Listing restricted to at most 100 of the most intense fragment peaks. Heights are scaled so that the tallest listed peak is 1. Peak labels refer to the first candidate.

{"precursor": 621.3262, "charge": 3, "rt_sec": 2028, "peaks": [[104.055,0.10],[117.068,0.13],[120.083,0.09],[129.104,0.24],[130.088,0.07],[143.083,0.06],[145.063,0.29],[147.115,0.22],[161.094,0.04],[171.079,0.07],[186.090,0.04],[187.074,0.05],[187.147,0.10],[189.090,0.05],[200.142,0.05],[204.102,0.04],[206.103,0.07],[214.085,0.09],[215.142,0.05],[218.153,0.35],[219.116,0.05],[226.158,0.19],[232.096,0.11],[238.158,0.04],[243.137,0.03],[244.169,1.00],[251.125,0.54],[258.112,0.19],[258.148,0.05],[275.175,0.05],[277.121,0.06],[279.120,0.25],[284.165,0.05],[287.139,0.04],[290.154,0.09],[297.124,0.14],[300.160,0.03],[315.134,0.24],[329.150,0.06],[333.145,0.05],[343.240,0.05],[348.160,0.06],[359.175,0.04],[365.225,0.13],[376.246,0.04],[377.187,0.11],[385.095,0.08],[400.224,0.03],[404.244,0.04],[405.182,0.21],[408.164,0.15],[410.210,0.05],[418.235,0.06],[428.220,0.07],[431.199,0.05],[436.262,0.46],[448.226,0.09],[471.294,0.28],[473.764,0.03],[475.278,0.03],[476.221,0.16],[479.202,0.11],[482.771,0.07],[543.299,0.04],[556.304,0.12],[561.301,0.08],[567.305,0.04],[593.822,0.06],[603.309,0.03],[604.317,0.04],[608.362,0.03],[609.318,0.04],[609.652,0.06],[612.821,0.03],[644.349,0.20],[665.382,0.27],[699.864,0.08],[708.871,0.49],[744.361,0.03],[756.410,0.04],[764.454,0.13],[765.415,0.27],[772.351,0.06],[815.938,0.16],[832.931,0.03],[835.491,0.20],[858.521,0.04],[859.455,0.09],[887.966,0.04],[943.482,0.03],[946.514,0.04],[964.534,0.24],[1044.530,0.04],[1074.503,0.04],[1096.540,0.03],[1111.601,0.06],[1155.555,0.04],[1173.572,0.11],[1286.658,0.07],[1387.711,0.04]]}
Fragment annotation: 147.115 -> y1, 244.169 -> y2, 343.240 -> y3, 543.299 -> y9²⁺, 593.822 -> y10²⁺, 644.349 -> y11²⁺, 708.871 -> y12²⁺, 765.415 -> y13²⁺, 815.938 -> y14²⁺, 859.455 -> y15²⁺, 887.966 -> y16²⁺, 145.063 -> b2, 232.096 -> b3, 333.145 -> b4, 129.104 -> y1-H2O, 130.088 -> y1-NH3, 226.158 -> y2-H2O, 699.864 -> y12-H2O²⁺, 756.410 -> y13-H2O²⁺, 214.085 -> b3-H2O, 315.134 -> b4-H2O, 428.220 -> b5-H2O, 117.068 -> a2, 204.102 -> a3, 104.055 -> immonium M
Call: SGSTIETTMRPDDKVPK
Match confidence: 99%
PTMs: none
Molecular formula: C77H132N22O29S
Mass error: +17.0 ppm
Matched intensity: 39%
Backbone bonds with an ion: 11 of 16
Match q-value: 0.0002
Precursor neutral mass: 1860.957 Da
Order not shown by the fragments: M9-K14

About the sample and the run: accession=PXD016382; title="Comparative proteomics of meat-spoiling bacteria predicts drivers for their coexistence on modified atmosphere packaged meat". Recorded for this sample: material: bacterial cells; medium: meat simulation medium; time: exponential growth phase. The protein sample was treated with trypsin for digestion. Spectra were recorded on Q Exactive HF-X using HCD fragmentation.